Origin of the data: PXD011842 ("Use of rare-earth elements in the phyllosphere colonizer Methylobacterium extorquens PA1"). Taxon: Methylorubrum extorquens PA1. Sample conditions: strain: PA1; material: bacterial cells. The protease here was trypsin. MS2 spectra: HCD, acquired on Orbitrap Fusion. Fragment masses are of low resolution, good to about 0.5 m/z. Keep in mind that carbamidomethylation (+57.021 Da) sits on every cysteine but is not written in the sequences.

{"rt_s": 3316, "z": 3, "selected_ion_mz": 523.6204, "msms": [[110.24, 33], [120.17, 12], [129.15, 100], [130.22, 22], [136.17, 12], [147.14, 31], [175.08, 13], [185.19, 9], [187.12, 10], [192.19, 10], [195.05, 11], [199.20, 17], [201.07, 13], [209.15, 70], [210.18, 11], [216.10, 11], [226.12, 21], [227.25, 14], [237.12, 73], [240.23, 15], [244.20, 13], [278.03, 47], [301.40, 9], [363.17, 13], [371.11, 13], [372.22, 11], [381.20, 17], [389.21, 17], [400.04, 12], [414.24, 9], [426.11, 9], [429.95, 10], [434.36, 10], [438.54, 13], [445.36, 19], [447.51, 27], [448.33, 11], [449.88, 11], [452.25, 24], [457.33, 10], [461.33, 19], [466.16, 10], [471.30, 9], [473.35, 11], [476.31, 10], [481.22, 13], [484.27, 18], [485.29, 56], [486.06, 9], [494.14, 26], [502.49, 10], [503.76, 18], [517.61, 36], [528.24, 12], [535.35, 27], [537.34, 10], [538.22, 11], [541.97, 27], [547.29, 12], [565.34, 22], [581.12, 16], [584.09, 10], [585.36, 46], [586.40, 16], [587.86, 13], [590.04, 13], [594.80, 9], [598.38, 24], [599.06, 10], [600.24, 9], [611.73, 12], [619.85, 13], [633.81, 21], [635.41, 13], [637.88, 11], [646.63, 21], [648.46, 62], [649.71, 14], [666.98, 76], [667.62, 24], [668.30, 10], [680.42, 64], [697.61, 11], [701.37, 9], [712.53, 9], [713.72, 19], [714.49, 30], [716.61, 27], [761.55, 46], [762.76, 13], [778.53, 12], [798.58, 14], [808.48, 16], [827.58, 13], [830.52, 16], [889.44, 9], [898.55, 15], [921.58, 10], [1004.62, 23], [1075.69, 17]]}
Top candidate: HVGSIADKIIQEMK
Reliability: 0.99
Modified residues: none | Theoretical neutral mass: 1567.8392 Da | Precursor mass error: +0.1 ppm | Bond coverage: 11 of 13 | Protein match: Ribosomal silencing factor RsfS (rsfS, A0AAX3WRM9) | Protein's organism: Methylorubrum extorquens | Observed mass: 1567.839 Da
Explained peaks: y1 = 147.14, y2 = 278.03, y4 = 535.35, y5 = 648.46, y6 = 761.55, y7 = 889.44, y8 = 1004.62, y9 = 1075.69, y10^2 = 594.80, y12^2 = 666.98, y13^2 = 716.61, b2 = 237.12, b4 = 381.20, b6 = 565.34, b7 = 680.42, b8 = 808.48, b9 = 921.58, b9^2 = 461.33, b12^2 = 646.63, y1-H2O = 129.15, b4-H2O = 363.17, b5-H2O = 476.31, a2 = 209.15, imm(H) = 110.24